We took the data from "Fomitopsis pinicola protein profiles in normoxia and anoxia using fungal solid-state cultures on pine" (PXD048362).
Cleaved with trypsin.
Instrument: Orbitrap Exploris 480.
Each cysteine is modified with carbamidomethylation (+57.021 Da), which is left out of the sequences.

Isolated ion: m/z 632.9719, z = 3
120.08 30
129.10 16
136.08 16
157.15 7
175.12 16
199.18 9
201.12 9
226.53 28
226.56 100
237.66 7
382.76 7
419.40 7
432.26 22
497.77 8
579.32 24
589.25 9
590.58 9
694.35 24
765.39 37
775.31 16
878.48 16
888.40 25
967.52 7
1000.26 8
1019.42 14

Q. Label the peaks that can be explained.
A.
* 175.12 = y1 +R
* 432.26 = y4 +GLS
* 579.32 = y5 +F
* 694.35 = y6 +D
* 765.39 = y7 +A
* 878.48 = y8 +I
* 589.25 = b5
* 775.31 = b7 +AD
* 888.40 = b8 +I
* 1019.42 = b9 +M
* 201.12 = LS internal
* 120.08 = F immonium

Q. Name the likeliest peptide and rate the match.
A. TKDEDADIMIADFGLSR - secure

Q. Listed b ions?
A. b5, b7, b8 and b9.

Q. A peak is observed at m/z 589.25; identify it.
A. The ion at m/z 589.25 is b5, corresponding to the first 5 residues (TKDED), charge 1+.

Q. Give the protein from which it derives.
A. Pkinase-domain-containing protein (DAEQUDRAFT_731973, A0A165LY07, Daedalea quercina), residues 252 to 268; it is shared, with other genes numbering 1.